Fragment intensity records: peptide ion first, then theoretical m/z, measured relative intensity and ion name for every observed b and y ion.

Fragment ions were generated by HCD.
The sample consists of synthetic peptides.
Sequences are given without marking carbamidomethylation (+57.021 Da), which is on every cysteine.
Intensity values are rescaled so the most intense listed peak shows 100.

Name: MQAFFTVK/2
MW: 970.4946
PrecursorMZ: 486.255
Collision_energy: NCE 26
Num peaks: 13
147.113 7 y1
246.181 5 y2
260.106 42 b2
321.186 1 y5++
331.143 9 b3
347.229 9 y3
356.705 1 y6++
420.734 4 y7++
494.297 9 y4
625.280 1 b5
641.366 17 y5
712.403 100 y6
840.461 23 y7

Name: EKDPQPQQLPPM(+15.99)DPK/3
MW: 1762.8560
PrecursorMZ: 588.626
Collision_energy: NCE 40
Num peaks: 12
147.113 23 y1
244.166 96 y2
258.145 7 b2
359.193 7 y3
373.172 18 b3
470.225 3 b4
598.283 28 b5
603.281 28 y5
700.333 100 y6
813.417 7 y7
823.394 4 b7
951.453 4 b8

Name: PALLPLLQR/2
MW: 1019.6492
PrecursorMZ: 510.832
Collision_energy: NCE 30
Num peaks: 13
169.097 38 b2
175.119 5 y1
282.181 59 b3
303.178 1 y2
313.703 3 y5++
370.245 1 y6++
395.265 15 b4
416.262 1 y3
529.346 1 y4
626.398 100 y5
739.482 27 y6
852.567 23 y7
923.604 14 y8

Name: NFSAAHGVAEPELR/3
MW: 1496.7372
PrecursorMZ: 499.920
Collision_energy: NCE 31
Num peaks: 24
175.119 11 y1
257.653 39 y4++
262.119 15 b2
288.203 40 y2
343.156 1 b7++
349.151 2 b3
417.246 9 y3
504.267 52 y9++
514.298 100 y4
539.786 12 y10++
575.304 17 y11++
618.820 84 y12++
628.284 1 b6
643.341 16 y5
685.305 1 b7
692.354 14 y13++
714.378 51 y6
784.374 1 b8
813.446 14 y7
855.411 1 b9
870.468 54 y8
984.453 1 b10
1007.527 6 y9
1078.564 1 y10

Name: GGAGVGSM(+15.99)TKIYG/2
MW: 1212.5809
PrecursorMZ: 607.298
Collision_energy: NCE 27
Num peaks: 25
115.050 1 b2
186.087 10 b3
239.103 96 y2
243.109 46 b4
342.177 43 b5
352.187 7 y3
399.199 5 b6
431.708 13 b10++
436.713 3 y8++
480.282 6 y4
486.247 9 y9++
488.250 14 b11++
514.758 7 y10++
550.276 4 y11++
569.782 14 b12++
581.329 8 y5
633.266 2 b8
728.365 7 y6
734.314 4 b9
815.397 13 y7
862.409 28 b10
872.418 100 y8
971.487 10 y9
975.493 84 b11
1028.508 12 y10

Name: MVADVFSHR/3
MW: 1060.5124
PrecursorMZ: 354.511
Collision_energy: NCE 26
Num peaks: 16
175.119 43 y1
200.109 4 y3++
231.116 15 b2
273.643 12 y4++
312.178 14 y2
323.177 19 y5++
380.690 17 y6++
399.210 68 y3
416.209 42 y7++
417.180 6 b4
465.743 15 y8++
516.249 15 b5
546.278 100 y4
645.347 36 y5
760.374 41 y6
831.411 21 y7

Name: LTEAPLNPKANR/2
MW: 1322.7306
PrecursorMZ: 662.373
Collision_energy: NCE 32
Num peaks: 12
175.119 73 y1
215.139 19 b2
455.267 37 y8++
490.785 25 y9++
585.347 42 y5
605.831 9 y11++
699.390 24 y6
812.474 10 y7
909.526 100 y8
980.564 25 y9
1109.606 32 y10
1210.654 9 y11

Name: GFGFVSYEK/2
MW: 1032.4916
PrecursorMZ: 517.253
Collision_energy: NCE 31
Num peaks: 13
147.113 9 y1
205.097 36 b2
262.119 17 b3
276.155 10 y2
386.697 1 y6++
409.187 3 b4
439.219 13 y3
488.742 2 y8++
508.255 16 b5
526.251 37 y4
625.319 37 y5
772.388 17 y6
829.409 100 y7

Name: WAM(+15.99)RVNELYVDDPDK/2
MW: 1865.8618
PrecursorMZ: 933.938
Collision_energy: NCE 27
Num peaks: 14
147.113 8 y1
262.140 2 y2
359.193 100 y3
474.219 29 y4
589.246 12 y5
688.315 10 y6
851.378 10 y7
903.414 8 b7
964.462 3 y8
1016.498 10 b8
1179.562 12 b9
1278.630 10 b10
1393.657 21 b11
1508.684 34 b12

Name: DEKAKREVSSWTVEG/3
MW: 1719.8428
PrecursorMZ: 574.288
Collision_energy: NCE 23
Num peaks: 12
205.082 16 y2
245.077 1 b2
304.150 4 y3
373.172 1 b3
405.198 1 y4
478.762 1 b8++
575.280 1 y10++
658.833 8 b11++
709.357 54 b12++
758.891 100 b13++
823.413 6 b14++
956.516 1 b8

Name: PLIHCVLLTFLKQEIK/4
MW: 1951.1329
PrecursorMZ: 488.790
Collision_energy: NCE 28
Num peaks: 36
147.113 37 y1
211.144 15 b2
231.147 26 b4++
260.197 71 y2
311.163 57 b5++
323.200 7 y5++
324.228 6 b3
360.697 42 b6++
379.742 8 y6++
417.239 31 b7++
453.276 6 y7++
461.287 26 b4
473.781 19 b8++
497.958 38 y12+++
503.800 32 y8++
517.298 28 y4
524.305 26 b9++
543.645 50 y13+++
560.342 52 y9++
564.988 10 b14+++
581.339 78 y14+++
616.884 98 y10++
619.034 100 y15+++
621.318 14 b5
645.393 37 y5
666.419 42 y11++
720.386 26 b6
746.434 52 y12++
758.477 17 y6
782.458 6 b13++
814.963 15 y13++
833.470 24 b7
846.979 17 b14++
905.545 15 y7
946.554 9 b8
1006.593 14 y8

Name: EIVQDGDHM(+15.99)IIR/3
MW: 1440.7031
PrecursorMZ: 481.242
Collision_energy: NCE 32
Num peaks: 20
175.119 48 y1
201.147 1 y3++
243.134 28 b2
288.203 23 y2
342.202 2 b3
343.194 37 y5++
400.708 10 y6++
401.287 33 y3
429.219 59 y7++
486.732 100 y8++
548.323 25 y4
550.761 58 y9++
600.296 50 y10++
656.838 1 y11++
685.381 22 y5
800.408 3 y6
857.430 13 y7
894.395 1 b8
972.457 27 y8
1100.515 2 y9

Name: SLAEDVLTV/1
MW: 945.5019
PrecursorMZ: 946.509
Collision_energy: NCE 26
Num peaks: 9
201.123 5 b2
219.134 6 y2
272.160 10 b3
332.218 5 y3
401.203 17 b4
516.230 62 b5
615.298 100 b6
728.383 59 b7
829.430 32 b8

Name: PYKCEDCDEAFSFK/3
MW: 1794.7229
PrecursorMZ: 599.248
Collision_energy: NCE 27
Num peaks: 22
147.113 25 y1
261.123 13 b2
294.181 16 y2
339.649 4 b5++
381.213 29 y3
397.163 40 b6++
477.178 15 b7++
502.213 18 y8++
528.282 35 y4
534.692 50 b8++
634.732 15 b10++
678.292 10 b5
728.361 40 y6
768.311 61 y12++
793.319 14 b6
843.388 48 y7
849.842 100 y13++
1003.419 29 y8
1068.376 3 b8
1118.446 9 y9
1268.456 3 b10
1407.519 7 y11